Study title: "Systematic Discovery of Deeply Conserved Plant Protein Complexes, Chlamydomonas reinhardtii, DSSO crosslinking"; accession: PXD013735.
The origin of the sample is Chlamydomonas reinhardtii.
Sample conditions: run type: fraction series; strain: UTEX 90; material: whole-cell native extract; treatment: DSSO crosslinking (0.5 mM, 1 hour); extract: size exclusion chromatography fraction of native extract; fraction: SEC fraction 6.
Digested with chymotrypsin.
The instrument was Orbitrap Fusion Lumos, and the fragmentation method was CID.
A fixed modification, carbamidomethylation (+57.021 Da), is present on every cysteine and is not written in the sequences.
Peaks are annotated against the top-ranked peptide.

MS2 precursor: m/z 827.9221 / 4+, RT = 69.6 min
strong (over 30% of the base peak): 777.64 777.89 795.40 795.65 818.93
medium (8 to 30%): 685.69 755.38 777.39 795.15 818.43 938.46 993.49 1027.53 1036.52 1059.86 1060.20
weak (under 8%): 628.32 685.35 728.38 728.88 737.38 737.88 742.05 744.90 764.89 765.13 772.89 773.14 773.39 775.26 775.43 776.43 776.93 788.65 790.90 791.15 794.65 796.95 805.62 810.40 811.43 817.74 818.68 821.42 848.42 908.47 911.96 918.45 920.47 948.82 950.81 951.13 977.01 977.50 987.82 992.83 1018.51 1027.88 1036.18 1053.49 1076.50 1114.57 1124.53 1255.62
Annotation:
m/z 1060.20: b31(3+) 13C
m/z 1036.52: b30(3+) 13C
m/z 993.49: b29(3+)
m/z 1027.53: b20(2+)
m/z 685.69: b20(3+) 13C
m/z 755.38: b15-NH3(2+)
m/z 1059.86: b31(3+)
m/z 628.32: b12(2+)
m/z 685.35: b20(3+)
m/z 951.13: b28(3+) 13C
m/z 1036.18: b30(3+)
m/z 950.81: b28(3+)
m/z 1255.62: b12
m/z 977.01: b19(2+)
m/z 1018.51: b20-H2O(2+)
m/z 817.74: b24(3+)
m/z 911.96: b18-NH3(2+)
m/z 920.47: b18(2+)
First choice: KRDASALEQAANGLTPESLTPNADGNEVQKAL [likely]
Neutral mass: 3307.659 Da